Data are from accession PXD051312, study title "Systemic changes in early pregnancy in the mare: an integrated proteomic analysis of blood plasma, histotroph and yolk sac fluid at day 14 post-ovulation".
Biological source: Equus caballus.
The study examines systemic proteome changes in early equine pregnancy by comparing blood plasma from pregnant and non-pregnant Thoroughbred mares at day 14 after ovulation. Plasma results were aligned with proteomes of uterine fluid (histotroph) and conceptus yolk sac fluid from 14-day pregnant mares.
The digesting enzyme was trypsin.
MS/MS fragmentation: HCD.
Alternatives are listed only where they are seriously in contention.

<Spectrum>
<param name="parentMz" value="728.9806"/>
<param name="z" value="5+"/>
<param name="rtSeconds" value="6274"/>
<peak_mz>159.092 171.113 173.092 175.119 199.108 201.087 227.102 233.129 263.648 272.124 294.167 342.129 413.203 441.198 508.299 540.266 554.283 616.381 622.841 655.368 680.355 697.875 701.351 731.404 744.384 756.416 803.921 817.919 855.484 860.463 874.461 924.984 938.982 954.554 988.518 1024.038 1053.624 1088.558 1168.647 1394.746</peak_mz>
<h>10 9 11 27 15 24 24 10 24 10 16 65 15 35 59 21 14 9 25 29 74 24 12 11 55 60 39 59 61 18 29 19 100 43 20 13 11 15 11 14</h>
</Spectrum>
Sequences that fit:
  GVTFLLRREGDDQFLEVAEAPEDVVVTFPVHR 99%
PTMs: none
Chemical formula: C164H254N44O50
Monoisotopic mass: 3639.8685 Da
Matched intensity: 84%
Taxon: Equus caballus
Observed mass: 3639.867 Da
Annotation: y1 175.119, y4 508.299, y5 655.368, y6 756.416, y7 855.484, y8 954.554, y9 1053.624, y10 1168.647, y12 1394.746, y12++ 697.875, b11++ 622.841, b12++ 680.355, b13++ 744.384, b14++ 817.919, b15++ 874.461, b16++ 938.982, b17++ 988.518, b18++ 1024.038, b19++ 1088.558, y2-H2O 294.167, int(VA) 171.113, int(AE-CO) 173.092, int(PE-CO) 199.108, int(AE) 201.087, int(PE) 227.102, int(AEA) 272.124, int(PED) 342.129, int(PEDV) 441.198, int(PEDVV) 540.266